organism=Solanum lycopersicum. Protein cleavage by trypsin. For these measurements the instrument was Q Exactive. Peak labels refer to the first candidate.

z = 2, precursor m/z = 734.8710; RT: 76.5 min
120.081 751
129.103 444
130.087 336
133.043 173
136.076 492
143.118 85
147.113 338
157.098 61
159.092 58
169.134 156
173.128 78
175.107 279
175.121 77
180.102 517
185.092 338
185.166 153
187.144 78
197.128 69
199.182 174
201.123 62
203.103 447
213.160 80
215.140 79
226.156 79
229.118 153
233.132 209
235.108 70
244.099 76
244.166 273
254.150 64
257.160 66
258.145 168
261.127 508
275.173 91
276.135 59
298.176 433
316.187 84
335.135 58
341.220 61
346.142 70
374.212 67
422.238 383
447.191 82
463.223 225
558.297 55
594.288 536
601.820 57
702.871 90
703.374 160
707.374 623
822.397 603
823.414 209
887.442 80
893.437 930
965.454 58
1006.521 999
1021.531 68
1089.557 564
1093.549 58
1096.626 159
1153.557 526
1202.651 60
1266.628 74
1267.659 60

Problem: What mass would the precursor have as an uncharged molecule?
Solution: 1467.727 Da, calculated as (m/z − 1.00728) × 2.

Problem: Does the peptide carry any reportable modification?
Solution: Affirmative: oxidation on M4.

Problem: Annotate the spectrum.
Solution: [(147.113, "y1+"), (275.173, "y2+"), (422.238, "y3+"), (594.288, "y5+"), (707.374, "y6+"), (822.397, "y7+"), (893.437, "y8+"), (1006.521, "y9+"), (1153.557, "y10+"), (1266.628, "y11+"), (203.103, "b2+"), (316.187, "b3+"), (463.223, "b4+"), (129.103, "y1-H2O+"), (130.087, "y1-NH3+"), (257.160, "y2-H2O+"), (258.145, "y2-NH3+"), (1089.557, "y10-CH4SO+"), (185.092, "b2-H2O+"), (298.176, "b3-H2O+"), (558.297, "b5-H2O+"), (175.107, "a2+"), (702.871, "prec-CH4SO++"), (187.144, "internal-TI-CO"), (197.128, "internal-TI-H2O"), (201.123, "internal-DL-CO"), (215.140, "internal-TI"), (229.118, "internal-DL"), (233.132, "internal-IM[Oxidation]-CO"), (261.127, "internal-IM[Oxidation]"), (276.135, "internal-FQ"), (374.212, "internal-IM[Oxidation]L"), (447.191, "internal-M[Oxidation]LAD"), (120.081, "F immonium")]

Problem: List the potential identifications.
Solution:
1) TTIM[Oxidation]LADLGDFQK, probability 0.99

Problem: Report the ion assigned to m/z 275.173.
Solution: Identity of m/z 275.173: y2+ - the last 2 residues (QK), charge 1+.

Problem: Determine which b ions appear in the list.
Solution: b2, b3 and b4.